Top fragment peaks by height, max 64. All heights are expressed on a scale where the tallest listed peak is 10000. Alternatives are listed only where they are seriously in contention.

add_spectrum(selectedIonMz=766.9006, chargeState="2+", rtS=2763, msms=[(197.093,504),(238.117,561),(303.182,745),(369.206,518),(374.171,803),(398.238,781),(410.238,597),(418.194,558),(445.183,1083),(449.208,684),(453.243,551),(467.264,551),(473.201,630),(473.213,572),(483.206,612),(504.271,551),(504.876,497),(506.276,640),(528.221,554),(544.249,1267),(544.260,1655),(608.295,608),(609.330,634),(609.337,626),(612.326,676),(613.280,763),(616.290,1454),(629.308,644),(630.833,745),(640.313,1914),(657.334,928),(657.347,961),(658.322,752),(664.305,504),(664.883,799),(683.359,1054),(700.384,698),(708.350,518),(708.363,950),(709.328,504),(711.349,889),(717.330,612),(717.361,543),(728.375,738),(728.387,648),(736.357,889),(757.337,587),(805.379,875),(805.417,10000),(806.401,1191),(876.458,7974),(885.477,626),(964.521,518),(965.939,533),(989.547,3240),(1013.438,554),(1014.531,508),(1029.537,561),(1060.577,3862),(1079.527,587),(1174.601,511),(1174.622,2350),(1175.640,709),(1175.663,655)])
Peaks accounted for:
504.271 y4
708.363 y6
805.417 y7
876.458 y8
989.547 y9
1060.577 y10
1174.622 y11
717.361 y13++
473.213 b4
544.260 b5
657.334 b6
728.375 b7
1029.537 b10
640.313 b6-NH3
711.349 b7-NH3
700.384 a7
398.238 int. VNAL
445.183 int. C(+57.02)VNA
Interpretation: VC(+57.02)VNALAPGFVETR
Chance of being right: 99%
Mods: carbamidomethylation on C2; Elemental formula: C67H109N19O20S; Precursor error: +3.2 ppm; Intensity explained: 55%; Backbone bonds with an ion: 8 of 13; Measured neutral mass: 1531.787 Da

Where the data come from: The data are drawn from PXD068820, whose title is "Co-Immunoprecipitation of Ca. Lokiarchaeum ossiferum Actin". Species sampled: Candidatus Lokiarchaeum ossiferum. Proteins were proteolysed with trypsin. The peptides were measured on timsTOF HT.